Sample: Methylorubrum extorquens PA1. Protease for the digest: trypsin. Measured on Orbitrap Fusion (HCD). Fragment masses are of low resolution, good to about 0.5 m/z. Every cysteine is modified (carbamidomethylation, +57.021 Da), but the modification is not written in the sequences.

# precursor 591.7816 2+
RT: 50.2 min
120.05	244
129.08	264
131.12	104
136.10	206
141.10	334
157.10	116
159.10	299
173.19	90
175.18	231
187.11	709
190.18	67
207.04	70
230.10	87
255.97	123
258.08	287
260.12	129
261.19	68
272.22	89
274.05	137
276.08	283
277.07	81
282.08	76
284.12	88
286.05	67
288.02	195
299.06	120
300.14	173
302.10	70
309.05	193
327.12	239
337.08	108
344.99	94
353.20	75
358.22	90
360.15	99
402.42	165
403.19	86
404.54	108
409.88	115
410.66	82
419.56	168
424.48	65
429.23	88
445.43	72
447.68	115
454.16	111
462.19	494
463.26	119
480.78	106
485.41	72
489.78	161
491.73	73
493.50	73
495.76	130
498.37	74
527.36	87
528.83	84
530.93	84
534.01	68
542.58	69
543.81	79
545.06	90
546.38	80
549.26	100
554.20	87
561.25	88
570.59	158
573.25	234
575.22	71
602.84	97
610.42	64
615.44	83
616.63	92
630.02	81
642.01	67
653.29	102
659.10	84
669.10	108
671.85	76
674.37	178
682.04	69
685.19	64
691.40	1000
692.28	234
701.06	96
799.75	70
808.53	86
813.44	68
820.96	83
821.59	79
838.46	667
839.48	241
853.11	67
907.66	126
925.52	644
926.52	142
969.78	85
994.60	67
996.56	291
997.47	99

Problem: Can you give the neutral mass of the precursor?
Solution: Neutral mass = 2 × (m/z − 1.00728) = 1181.549 Da.

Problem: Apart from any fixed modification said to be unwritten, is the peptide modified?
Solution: No modifications to list.

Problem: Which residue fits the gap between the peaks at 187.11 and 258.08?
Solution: The interval measures 70.97 and matches alanine (A), residue mass 71.04.

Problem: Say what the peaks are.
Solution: 691.40 [y5+] | 187.11 [b2+] | 838.46 [y6+] | 925.52 [y7+] | 462.19 [y3+] | 996.56 [y8+] | 258.08 [b3+] | 276.08 [y2+] | 120.05 [imm. F] | 839.48 [y6+ 13C] | 327.12 [b4-H2O+] | 692.28 [y5+ 13C] | 175.18 [y1+] | 674.37 [y5-NH3+] | 926.52 [y7+ 13C] | 463.26 [y3+ 13C] | 157.10 [y1-H2O+] | 997.47 [y8+ 13C] | 230.10 [a3+] | 575.22 [b6-H2O+]

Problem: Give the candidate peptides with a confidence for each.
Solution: ADASFTQWTR, probability 0.99

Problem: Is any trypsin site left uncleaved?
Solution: It has none.

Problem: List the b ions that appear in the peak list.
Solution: b2 and b3.